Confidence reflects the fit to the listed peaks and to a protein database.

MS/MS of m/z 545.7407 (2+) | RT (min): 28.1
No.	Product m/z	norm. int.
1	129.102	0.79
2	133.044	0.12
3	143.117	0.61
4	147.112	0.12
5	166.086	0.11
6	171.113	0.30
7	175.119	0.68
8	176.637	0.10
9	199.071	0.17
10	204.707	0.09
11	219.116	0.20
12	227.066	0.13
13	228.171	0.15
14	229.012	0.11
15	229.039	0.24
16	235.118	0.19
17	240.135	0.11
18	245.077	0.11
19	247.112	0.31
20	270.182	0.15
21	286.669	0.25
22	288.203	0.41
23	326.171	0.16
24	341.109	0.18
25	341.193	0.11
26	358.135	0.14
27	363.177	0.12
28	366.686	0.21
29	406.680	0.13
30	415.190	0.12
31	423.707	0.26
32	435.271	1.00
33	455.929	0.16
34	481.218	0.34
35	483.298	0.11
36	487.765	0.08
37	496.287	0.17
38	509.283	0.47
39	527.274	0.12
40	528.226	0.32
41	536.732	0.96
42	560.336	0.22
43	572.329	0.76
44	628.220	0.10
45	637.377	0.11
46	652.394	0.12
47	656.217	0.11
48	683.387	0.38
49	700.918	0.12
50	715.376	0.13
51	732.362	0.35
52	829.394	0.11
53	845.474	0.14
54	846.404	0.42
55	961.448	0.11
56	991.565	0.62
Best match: EDNC[Carbamidomethyl]HFLR
Confidence: near certain
Also possible: none
Chemical formula: C45H67N15O15S
Mass error: +0.6 ppm
Bonds covered: 7 of 7
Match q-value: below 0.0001
Observed mass: 1089.467 Da
Fragment ions:
* 435.271 = y3
* 536.732 = parent-H2O++
* 572.329 = y4
* 175.119 = y1
* 846.404 = y6
* 288.203 = y2
* 732.362 = y5
* 481.218 = y7++
* 423.707 = y6++
* 286.669 = y4++
* 366.686 = y5++
* 341.109 = b3-H2O
* 227.066 = b2-H2O
* 415.190 = y6-NH3++
* 133.044 = Imm-C(cam)
* 245.077 = b2
* 656.217 = b5
Further peaks fit a co-eluting peptide: GLVM[Oxidation]VKPGSIKPHQK, 3+, precursor 545.65. Ions: y1 147.112, b2 171.113, b3 270.182, y4 509.283, y5 637.377, y9 991.565

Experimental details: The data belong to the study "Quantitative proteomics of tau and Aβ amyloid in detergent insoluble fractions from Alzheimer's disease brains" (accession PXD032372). This one is from Homo sapiens. 1% sarkosyl extraction of frontal cortex, 100,000g pellet, trypsin or Lys-N digestion, stable isotope labelled standards, label-free LC-MS/MS on Orbitrap. Recorded for this sample: material: frontal cortex; clinical group: Alzheimer's disease. The peptides come from proteins digested with trypsin. Spectra from Orbitrap Eclipse, fragmentation method HCD.